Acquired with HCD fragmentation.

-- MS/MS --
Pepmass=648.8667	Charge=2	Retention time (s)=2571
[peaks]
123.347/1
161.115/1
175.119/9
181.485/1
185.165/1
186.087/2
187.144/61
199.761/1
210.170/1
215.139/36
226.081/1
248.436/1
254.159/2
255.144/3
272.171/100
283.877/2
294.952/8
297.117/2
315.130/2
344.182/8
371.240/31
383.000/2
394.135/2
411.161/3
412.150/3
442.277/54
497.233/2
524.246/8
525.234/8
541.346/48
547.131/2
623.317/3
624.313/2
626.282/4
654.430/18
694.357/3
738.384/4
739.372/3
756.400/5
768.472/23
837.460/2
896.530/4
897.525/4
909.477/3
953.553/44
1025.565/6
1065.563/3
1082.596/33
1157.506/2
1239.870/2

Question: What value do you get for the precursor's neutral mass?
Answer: Subtract 1.00728 from the m/z and multiply the result by 2: 1295.719 Da.

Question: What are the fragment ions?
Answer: {"175.119": "y1 +R", "272.171": "y2 +P", "371.240": "y3 +V", "442.277": "y4 +A", "541.346": "y5 +V", "654.430": "y6 +L", "768.472": "y7 +N", "896.530": "y8 +Q", "953.553": "y9 +G", "1082.596": "y10 +Q[Deamidated]", "215.139": "b2 +TL", "344.182": "b3 +Q[Deamidated]", "1025.565": "b10", "254.159": "y2-H2O", "255.144": "y2-NH3", "1065.563": "y10-NH3", "626.282": "b6-NH3", "738.384": "b7-H2O", "187.144": "a2", "186.087": "int GQ", "315.130": "int Q[Deamidated]GQ"}

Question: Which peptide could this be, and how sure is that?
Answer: TLQ[Deamidated]GQNLVAVPR
Confidence: 99%